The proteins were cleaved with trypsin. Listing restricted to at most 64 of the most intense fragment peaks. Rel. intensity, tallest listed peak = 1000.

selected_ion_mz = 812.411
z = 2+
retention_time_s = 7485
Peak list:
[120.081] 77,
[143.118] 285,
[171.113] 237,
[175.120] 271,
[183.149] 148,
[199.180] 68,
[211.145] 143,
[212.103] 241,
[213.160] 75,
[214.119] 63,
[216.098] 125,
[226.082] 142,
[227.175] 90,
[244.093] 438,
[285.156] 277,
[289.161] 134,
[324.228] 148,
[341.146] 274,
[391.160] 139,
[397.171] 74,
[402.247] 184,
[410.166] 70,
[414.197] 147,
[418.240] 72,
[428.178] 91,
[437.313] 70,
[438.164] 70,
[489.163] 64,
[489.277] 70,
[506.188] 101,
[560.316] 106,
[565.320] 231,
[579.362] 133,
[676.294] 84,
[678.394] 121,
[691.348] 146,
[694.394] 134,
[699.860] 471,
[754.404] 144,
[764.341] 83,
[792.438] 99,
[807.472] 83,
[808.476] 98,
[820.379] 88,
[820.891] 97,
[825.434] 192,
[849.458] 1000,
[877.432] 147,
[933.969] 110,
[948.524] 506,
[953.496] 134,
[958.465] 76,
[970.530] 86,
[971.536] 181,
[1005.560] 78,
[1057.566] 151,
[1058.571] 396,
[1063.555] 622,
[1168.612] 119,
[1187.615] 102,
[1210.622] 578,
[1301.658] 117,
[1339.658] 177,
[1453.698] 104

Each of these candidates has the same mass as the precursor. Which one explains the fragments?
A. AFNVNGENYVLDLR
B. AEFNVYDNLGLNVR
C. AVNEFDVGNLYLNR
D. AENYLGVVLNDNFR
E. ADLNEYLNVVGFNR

(C)

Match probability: 99%
Fragment ions: immonium F (120.081), a2 (143.118), b2 (171.113), y1 (175.120), int. VN (214.119), b3 (285.156), y2 (289.161), int. NEF (391.160), b4-NH3 (397.171), y3 (402.247), b4 (414.197), int. NEFD (506.188), b6 (676.294), y5 (678.394), y6 (792.438), y7 (849.458), y8 (948.524), y9 (1063.555), y10 (1210.622), y11 (1339.658), y12 (1453.698)
Probably co-isolated: GDANPILLIDEDDVQAGHAASVGR (3+), giving b3 (244.093), y4 (418.240), y5 (489.277), y6 (560.316), y9 (825.434), y10 (953.496)